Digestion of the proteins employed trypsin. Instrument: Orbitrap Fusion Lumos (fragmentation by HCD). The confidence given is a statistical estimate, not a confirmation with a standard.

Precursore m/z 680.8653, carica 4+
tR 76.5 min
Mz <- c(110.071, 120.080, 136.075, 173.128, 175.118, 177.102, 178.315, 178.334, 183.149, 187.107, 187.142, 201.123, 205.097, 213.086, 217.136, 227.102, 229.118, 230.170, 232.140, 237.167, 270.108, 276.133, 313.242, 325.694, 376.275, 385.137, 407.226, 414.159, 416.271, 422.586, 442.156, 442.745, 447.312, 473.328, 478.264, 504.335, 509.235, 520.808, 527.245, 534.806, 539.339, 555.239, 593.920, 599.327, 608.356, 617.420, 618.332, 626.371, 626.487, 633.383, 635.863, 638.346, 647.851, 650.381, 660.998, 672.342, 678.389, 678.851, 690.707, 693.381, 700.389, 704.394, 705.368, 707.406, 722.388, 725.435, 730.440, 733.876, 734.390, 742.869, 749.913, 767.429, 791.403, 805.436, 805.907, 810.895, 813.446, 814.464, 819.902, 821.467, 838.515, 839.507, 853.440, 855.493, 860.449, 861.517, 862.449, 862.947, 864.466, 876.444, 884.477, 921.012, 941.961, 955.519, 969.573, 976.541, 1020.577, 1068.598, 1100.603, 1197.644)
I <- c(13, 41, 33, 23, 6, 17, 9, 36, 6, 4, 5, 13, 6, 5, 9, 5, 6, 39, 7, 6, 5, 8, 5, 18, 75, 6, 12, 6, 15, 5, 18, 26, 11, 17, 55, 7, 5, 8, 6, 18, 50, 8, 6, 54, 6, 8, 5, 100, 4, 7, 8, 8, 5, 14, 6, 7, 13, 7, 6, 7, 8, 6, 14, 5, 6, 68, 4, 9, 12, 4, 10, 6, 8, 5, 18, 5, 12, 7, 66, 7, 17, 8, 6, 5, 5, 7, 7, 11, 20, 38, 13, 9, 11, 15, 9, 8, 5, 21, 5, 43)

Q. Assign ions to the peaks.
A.
m/z 376.275: y1 +K[TMT6plex]
m/z 539.339: y2 +Y
m/z 626.371: y3 +S
m/z 725.435: y4 +V
m/z 838.515: y5 +I
m/z 416.271: b2 +[TMT6plex]-SV
m/z 650.381: b4 +PH
m/z 325.694: b4(2+)
m/z 813.446: b5 +Y
m/z 407.226: b5(2+)
m/z 884.477: b6 +A
m/z 442.745: b6(2+)
m/z 955.519: b7 +A
m/z 478.264: b7(2+)
m/z 1068.598: b8 +I
m/z 534.806: b8(2+)
m/z 1197.644: b9 +E
m/z 599.327: b9(2+)
m/z 647.851: b10(2+) +P
m/z 705.368: b11(2+) +D
m/z 733.876: b12(2+) +G
m/z 819.902: b14(2+) +N[Deamidated]G
m/z 876.444: b15(2+) +L
m/z 941.961: b16(2+) +M
m/z 608.356: y3-H2O
m/z 810.895: b14-H2O(2+)
m/z 187.107: int(VS)
m/z 213.086: int(PD)
m/z 227.102: int(EP)
m/z 270.108: int(PDG)
m/z 385.137: int(PDGN[Deamidated])
m/z 442.156: int(PDGN[Deamidated]G)
m/z 555.239: int(PDGN[Deamidated]GL)
m/z 110.071: imm H
m/z 136.075: imm Y
m/z 230.170: cleaved tag

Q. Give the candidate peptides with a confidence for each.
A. [TMT6plex]-SVPHYAAIEPDGN[Deamidated]GLMIVSYK[TMT6plex], probability 95%